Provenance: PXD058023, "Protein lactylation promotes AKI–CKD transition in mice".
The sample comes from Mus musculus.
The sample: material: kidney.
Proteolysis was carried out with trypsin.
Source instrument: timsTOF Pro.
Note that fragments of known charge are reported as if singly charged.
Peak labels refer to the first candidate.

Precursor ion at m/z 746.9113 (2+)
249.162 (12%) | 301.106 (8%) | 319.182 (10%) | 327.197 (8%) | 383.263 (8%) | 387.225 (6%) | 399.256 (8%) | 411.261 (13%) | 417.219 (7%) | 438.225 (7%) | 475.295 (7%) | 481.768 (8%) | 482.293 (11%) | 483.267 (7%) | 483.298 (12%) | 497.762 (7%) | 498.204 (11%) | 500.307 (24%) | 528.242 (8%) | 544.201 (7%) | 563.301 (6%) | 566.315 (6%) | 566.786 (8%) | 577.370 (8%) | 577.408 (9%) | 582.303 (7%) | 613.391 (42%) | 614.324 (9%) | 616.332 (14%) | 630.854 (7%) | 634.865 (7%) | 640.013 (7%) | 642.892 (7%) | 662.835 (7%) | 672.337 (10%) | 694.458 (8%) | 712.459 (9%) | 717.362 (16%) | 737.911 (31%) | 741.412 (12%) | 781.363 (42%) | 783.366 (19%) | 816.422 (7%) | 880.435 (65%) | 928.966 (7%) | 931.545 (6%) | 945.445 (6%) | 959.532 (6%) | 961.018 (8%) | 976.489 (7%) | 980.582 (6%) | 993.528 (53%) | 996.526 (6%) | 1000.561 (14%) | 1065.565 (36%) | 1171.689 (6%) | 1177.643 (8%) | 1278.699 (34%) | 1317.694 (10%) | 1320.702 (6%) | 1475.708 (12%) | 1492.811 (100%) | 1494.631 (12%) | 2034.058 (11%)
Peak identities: 411.261 is b4-18; 482.293 is b5-18; 500.307 is b5; 563.301 is y4; 613.391 is b6; 630.854 is y10-18(2+); 694.458 is b7-18; 712.459 is b7; 737.911 is parent-18(2+); 781.363 is y5; 880.435 is y6; 976.489 is y7-17; 993.528 is y7; 1000.561 is y8-64; 1171.689 is b10; 1177.643 is y9; 1278.699 is y10
Call: TLTLALVW[Dioxidation]QLM[Oxidation]R
How sure: 90%
Modified residues: dioxidation on W8 and oxidation on M11
Molecular formula: C67H113N17O19S
Error: -2.6 ppm
Explained intensity: 42%
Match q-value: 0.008